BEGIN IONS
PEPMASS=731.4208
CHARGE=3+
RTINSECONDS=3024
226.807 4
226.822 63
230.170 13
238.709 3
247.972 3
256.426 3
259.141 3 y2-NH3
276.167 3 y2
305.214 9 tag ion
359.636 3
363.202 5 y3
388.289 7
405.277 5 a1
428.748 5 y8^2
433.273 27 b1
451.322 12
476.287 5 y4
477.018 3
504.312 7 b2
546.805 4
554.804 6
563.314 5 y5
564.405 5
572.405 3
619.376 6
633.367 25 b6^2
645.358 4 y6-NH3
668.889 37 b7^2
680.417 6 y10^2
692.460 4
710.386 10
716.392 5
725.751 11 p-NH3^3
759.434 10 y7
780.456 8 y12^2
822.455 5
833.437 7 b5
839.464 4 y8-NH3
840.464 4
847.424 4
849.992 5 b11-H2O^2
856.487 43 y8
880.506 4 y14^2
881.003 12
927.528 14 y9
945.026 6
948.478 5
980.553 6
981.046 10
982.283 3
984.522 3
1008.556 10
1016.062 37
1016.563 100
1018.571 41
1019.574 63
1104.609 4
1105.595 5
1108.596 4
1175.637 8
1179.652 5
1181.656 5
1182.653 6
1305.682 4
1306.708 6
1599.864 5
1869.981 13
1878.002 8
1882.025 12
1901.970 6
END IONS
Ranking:
1. (+304.21)-QAEAEK(+304.21)APPVSISTR (prob. 0.99)
Molecular formula: C83[13C]14H164N22[15N]4O30
Calculated mass: 2191.2458 Da
Error: -2.4 ppm
Intensity explained: 31%
Bond coverage: 11 of 14
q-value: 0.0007
Protein match: diguanylate cyclase (Bd3125, Q6MIM9)
Neutral mass: 2191.241 Da

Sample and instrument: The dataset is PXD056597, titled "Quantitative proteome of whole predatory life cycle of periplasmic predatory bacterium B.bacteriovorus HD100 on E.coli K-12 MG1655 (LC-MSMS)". The sample was obtained from Bdellovibrio bacteriovorus HD100. Recorded for this sample: strain: HD100 and K-12 MG1655; material: cell pellet; genotype: wild type; medium: Ca/HEPES buffer. The protease here was trypsin. Measurements were performed with Orbitrap Fusion Lumos as the instrument.